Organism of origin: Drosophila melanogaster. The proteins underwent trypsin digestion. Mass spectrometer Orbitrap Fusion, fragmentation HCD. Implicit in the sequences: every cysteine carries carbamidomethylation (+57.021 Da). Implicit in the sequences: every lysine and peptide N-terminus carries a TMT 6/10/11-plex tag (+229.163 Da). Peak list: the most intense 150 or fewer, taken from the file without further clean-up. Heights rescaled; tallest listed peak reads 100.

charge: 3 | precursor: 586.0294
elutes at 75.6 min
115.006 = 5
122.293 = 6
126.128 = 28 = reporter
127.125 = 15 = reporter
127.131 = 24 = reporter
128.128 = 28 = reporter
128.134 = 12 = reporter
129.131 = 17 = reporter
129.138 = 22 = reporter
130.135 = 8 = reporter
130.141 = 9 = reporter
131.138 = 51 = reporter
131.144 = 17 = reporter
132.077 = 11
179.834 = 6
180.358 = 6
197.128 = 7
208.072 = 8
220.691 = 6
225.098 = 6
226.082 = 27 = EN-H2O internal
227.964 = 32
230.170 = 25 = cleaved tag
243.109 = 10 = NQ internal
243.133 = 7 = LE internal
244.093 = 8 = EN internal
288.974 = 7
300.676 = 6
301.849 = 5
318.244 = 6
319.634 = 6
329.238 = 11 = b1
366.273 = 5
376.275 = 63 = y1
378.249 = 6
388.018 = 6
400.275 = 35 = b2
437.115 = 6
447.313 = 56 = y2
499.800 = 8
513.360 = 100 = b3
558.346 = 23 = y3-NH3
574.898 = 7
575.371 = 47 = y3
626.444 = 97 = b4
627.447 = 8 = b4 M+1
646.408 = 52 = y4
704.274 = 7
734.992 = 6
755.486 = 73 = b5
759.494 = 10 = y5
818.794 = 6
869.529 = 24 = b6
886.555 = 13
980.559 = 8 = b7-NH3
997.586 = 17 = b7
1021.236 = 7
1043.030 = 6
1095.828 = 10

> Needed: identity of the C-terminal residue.
K = lysine.

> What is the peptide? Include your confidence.
- VALLENQLAQAK | 0.99

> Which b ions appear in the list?
b1, b2, b3, b4, b5, b6 and b7.